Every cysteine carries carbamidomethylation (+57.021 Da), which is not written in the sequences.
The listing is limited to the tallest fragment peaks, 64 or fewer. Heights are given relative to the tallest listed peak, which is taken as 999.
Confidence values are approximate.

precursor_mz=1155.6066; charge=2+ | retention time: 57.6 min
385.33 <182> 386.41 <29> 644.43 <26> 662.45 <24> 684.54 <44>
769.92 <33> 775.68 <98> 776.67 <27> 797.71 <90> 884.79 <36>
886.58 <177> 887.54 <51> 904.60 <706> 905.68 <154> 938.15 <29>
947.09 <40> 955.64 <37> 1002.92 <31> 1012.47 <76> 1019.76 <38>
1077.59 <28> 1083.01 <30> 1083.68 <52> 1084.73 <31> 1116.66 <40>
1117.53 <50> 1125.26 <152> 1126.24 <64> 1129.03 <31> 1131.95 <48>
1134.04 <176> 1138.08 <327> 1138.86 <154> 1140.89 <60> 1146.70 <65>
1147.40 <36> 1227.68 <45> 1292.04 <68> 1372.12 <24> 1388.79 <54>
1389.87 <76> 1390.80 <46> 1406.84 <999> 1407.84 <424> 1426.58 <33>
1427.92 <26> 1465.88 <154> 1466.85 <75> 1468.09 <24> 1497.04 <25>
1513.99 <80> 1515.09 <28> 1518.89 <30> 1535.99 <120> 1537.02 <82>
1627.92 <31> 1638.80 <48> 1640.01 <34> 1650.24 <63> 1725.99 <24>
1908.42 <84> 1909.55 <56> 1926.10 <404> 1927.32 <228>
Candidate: RIDTVVISAQHADEISTADLR [almost certain]
Chemical formula: C97H164N30O35
Calculated monoisotopic mass: 2309.1975 Da
Species: Saccharomyces cerevisiae
Measured neutral mass: 2309.199 Da
Stretches of unproven order: R1-D3, T4-V5, H11-A12, S16-A18, D19-R21
Matched peaks: {"385.33": "b3", "644.43": "y6-H2O", "662.45": "y6", "684.54": "b6", "775.68": "y7", "776.67": "y7 13C", "797.71": "b7", "884.79": "b8", "886.58": "y8-H2O", "904.60": "y8", "905.68": "y8 13C", "955.64": "b9", "1019.76": "y9", "1083.68": "b10", "1084.73": "b10 13C", "1146.70": "parent-H2O²⁺", "1227.68": "y11", "1292.04": "b12", "1388.79": "b13-H2O", "1389.87": "b13-NH3", "1390.80": "b13-NH3 13C", "1406.84": "b13", "1407.84": "b13 13C", "1497.04": "y14-NH3", "1513.99": "y14", "1515.09": "y14 13C", "1518.89": "b14-NH3", "1535.99": "b14", "1537.02": "b14 13C", "1725.99": "y16", "1908.42": "b18", "1909.55": "b18 13C", "1926.10": "y18"}

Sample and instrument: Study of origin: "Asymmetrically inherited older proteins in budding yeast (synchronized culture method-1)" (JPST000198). The sample analysed here came from Saccharomyces cerevisiae. The sample: material: daughter cells; treatment: alpha-factor synchronization; time: one cell cycle after G1 release; fraction: fraction 5. The digestion used trypsin. Data were collected on LTQ Orbitrap. Fragment m/z values are accurate only to about 0.5.